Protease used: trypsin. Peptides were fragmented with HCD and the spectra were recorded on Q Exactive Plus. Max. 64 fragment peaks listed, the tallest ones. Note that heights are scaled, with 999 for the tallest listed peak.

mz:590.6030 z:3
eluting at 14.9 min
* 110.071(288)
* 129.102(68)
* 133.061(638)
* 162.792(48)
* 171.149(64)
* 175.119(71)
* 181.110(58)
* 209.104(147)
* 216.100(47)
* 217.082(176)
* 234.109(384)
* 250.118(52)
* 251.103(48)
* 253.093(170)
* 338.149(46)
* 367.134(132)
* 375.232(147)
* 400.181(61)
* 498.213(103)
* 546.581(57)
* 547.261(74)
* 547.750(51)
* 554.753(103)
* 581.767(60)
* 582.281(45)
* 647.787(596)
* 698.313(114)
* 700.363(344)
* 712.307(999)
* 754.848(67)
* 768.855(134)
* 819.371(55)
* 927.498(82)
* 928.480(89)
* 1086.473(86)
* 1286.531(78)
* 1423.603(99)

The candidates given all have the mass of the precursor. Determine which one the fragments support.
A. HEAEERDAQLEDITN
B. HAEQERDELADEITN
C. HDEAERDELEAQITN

Option B: HAEQERDELADEITN. b and y ions that find a matching peak: 7 for A, 11 for B and 7 for C.

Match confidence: 99%
Fragment ions:
ion	m/z
imm(H)	110.07
y1	133.06
a2	181.11
b2	209.10
y2-H2O	216.10
y2-NH3	217.08
y2	234.11
b3	338.15
b8^2	498.21
b9^2	554.75
b10-NH3^2	581.77
b11^2	647.79
b12^2	712.31
b13^2	768.86
b14^2	819.37
b12	1423.60